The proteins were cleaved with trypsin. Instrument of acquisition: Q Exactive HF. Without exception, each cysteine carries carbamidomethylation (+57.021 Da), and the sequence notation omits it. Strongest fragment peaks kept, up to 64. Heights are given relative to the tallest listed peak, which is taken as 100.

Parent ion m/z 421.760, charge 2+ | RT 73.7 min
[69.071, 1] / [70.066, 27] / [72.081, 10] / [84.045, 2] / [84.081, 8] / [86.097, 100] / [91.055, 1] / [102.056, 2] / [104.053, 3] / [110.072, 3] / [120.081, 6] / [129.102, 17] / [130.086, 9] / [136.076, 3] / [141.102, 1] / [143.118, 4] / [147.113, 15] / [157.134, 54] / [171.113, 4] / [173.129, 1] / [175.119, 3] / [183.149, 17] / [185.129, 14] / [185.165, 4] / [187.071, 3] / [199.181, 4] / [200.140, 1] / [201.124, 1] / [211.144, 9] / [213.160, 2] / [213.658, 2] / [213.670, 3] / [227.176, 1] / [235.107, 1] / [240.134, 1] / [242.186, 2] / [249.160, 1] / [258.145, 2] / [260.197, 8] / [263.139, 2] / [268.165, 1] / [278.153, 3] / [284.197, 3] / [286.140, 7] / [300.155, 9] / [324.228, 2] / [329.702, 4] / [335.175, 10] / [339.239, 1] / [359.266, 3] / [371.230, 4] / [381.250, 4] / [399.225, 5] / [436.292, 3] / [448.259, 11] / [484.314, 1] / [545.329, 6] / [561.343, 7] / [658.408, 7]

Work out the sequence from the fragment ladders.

Precursor (2+) at m/z 421.760: neutral mass 841.505 Da.

For the y series, read from the C-terminus and start from water plus a proton (19.018):
y1 147.113: +128.095 = K
y2 278.153: +131.040 = M
y3 335.175: +57.022 = G
y4 448.259: +113.084 = L/I
y5 561.343: +113.084 = L/I
Gap between the last y ion and the whole peptide (MH+): 281.17 = an unresolved gap

These steps get as far as <gap 281.17>LLGMK, leaving the gaps open. I and L are not distinguished.

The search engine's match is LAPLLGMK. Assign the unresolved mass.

Gap 281.17 -> LAP (281.174)
Its calculated mass is 841.510 Da, and the precursor gives 841.505.

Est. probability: 90%
Explained peaks: 147.113: y1; 278.153: y2; 335.175: y3; 448.259: y4; 561.343: y5; 329.702: y6++; 185.129: b2; 129.102: y1-H2O; 130.086: y1-NH3; 157.134: a2; 143.118: int. LG-CO; 171.113: int. LG; 183.149: int. PL-CO; 199.181: int. LL-CO; 211.144: int. PL; 227.176: int. LL; 284.197: int. LLG; 324.228: int. PLL; 381.250: int. PLLG; 70.066: immonium P; 84.081: immonium K-NH3; 86.097: immonium L/I; 104.053: immonium M